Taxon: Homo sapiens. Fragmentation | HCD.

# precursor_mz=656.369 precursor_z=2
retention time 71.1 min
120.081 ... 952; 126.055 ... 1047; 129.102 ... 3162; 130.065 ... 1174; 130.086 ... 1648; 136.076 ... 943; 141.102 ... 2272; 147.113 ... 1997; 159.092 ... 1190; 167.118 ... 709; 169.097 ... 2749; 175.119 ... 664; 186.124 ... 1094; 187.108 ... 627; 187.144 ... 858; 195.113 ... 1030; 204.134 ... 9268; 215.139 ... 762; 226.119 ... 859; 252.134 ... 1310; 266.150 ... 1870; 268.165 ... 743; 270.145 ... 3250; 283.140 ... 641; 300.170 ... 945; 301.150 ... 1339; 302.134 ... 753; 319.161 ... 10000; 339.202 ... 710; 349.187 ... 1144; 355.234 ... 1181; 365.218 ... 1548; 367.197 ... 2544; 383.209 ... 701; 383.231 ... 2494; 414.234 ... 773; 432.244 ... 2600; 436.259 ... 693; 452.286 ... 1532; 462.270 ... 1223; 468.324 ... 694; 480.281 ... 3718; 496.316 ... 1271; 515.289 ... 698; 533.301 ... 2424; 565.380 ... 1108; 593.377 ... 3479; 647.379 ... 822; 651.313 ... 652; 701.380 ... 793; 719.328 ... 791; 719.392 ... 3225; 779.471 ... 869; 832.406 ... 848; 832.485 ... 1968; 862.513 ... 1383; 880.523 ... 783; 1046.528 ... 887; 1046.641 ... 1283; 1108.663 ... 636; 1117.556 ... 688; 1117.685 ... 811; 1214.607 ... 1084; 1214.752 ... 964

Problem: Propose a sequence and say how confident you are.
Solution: PPATIIWTLN[+0.9840]GK
Reliability: 0.99

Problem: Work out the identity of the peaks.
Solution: 147.113 = y1, 204.134 = y2, 319.161 = y3, 432.244 = y4, 195.113 = b2, 266.150 = b3, 367.197 = b4, 480.281 = b5, 129.102 = y1-H2O, 130.086 = y1-NH3, 186.124 = y2-H2O, 187.108 = y2-NH3, 301.150 = y3-H2O, 302.134 = y3-NH3, 414.234 = y4-H2O, 349.187 = b4-H2O, 462.270 = b5-H2O, 167.118 = a2, 339.202 = a4, 452.286 = a5, 141.102 = int. PA-CO, 169.097 = int. PA, 187.144 = int. TI-CO, 215.139 = int. TI, 252.134 = int. PAT-H2O, 270.145 = int. PAT, 300.170 = int. IW, 383.231 = int. PATI, 496.316 = int. PATII, 159.092 = immonium W

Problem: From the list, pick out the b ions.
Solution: b2, b3, b4 and b5.